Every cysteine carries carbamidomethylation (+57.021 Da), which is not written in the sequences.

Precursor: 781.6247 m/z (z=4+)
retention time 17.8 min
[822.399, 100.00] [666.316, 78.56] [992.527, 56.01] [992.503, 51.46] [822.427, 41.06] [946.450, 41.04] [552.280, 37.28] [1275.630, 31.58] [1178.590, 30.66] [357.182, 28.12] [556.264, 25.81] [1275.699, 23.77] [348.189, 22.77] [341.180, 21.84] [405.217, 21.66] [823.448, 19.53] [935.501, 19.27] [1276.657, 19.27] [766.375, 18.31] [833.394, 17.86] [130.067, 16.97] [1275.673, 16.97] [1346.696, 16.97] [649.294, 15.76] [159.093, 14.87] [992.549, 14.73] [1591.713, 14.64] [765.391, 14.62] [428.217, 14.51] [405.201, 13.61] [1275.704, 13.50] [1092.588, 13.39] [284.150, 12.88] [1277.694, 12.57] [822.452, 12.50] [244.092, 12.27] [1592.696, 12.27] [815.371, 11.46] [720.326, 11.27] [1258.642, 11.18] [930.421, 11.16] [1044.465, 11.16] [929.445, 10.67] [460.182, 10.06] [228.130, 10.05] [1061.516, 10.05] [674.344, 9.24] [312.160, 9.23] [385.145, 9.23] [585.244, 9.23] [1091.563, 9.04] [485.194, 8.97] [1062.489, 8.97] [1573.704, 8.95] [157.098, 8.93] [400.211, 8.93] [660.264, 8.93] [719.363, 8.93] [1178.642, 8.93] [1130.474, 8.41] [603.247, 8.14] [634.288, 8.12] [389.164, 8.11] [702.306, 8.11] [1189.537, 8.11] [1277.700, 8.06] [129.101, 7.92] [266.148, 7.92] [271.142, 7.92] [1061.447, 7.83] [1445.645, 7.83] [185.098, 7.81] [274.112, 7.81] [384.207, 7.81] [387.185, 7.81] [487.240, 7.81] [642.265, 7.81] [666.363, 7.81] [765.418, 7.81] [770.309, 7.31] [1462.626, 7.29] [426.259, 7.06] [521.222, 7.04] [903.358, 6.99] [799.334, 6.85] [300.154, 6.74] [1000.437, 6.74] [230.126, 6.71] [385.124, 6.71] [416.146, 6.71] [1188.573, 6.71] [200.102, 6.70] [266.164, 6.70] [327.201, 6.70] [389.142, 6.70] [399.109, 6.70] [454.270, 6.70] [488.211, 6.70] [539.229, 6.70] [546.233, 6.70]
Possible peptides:
- AGVEAQYNIDQGDTEWAPSVGIGVNFGGGSK - 0.98
Mods: none | Calculated monoisotopic mass: 3122.4581 Da | Error: +3.7 ppm | Backbone bonds with an ion: 19 of 30 | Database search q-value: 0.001 | Precursor neutral mass: 3122.470 Da
Labelled peaks: 129.101 (y1-H2O); 157.098 (internal GV); 159.093 (imm(W)); 200.102 (internal AQ); 244.092 (internal DQ); 271.142 (internal GVN); 300.154 (internal VEA); 327.201 (internal VGIG); 348.189 (y4); 357.182 (b4); 405.217 (y5); 416.146 (internal DQGD); 428.217 (b5); 454.270 (internal PSVGI); 552.280 (y6); 556.264 (b6); 649.294 (y7-NH3); 666.316 (y7); 702.306 (b7-NH3); 765.391 (y8); 815.371 (b8-H2O); 822.399 (y9); 833.394 (b8); 929.445 (b9-NH3); 935.501 (y10); 946.450 (b9); 992.527 (y11); 1044.465 (b10-NH3); 1091.563 (y12); 1189.537 (b11); 1258.642 (y14-NH3); 1275.673 (y14); 1346.696 (y15); 1445.645 (b14-NH3); 1462.626 (b14); 1573.704 (b15-H2O); 1591.713 (b15)

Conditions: Species sampled: Pseudomonas syringae. Secretome of Pseudomonas syringae pv. actinidiae biovar 3 was compared after 24 h in hrp-inducing minimal medium with or without kiwifruit or tomato leaf extract. The study asks how plant signals and temperature affect type III secretion and protein secretion. Culture supernatants concentrated (3 kDa), acetone precipitated, solubilized in urea/thiourea/CHAPS, trypsin digested; micro-LC C18, TripleTOF 5600+, DDA and DIA (SWATH) label-free. The digestion used trypsin. Data acquired on TripleTOF 5600.